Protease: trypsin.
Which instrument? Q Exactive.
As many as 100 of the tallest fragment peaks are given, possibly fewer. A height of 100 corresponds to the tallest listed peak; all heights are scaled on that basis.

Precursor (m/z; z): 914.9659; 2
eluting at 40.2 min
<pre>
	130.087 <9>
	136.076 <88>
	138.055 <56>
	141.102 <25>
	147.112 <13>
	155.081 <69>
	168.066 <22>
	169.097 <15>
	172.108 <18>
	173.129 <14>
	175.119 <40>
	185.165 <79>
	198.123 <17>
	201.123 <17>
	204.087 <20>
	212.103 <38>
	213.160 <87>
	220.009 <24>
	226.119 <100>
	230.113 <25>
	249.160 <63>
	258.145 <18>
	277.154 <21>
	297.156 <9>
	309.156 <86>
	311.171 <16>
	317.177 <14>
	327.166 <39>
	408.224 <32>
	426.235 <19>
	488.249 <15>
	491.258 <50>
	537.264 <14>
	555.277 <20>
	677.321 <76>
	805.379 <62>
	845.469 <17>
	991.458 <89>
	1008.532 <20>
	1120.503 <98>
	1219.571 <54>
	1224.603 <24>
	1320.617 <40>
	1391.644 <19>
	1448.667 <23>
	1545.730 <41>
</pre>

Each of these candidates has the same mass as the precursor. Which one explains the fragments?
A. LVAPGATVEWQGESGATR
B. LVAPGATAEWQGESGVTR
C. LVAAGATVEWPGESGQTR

(A)
b and y ions matched in the spectrum: 12 for A, 7 for B and 4 for C.

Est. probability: 0.99
Peak labels: int. AP-CO at 141.10, int. PG at 155.08, int. AP at 169.10, int. TV-CO at 173.13, y1 at 175.12, a2 at 185.17, int. TV at 201.12, int. GAT-H2O at 212.10, b2 at 213.16, int. APG at 226.12, int. GAT at 230.11, int. APGA at 297.16, int. PGAT at 327.17, int. PGATV at 426.24, y5 at 491.26, int. PGATVE at 555.28, y7 at 677.32, y8 at 805.38, y9 at 991.46, y10 at 1120.50, y11 at 1219.57, y12 at 1320.62, y13 at 1391.64, y14 at 1448.67, y15 at 1545.73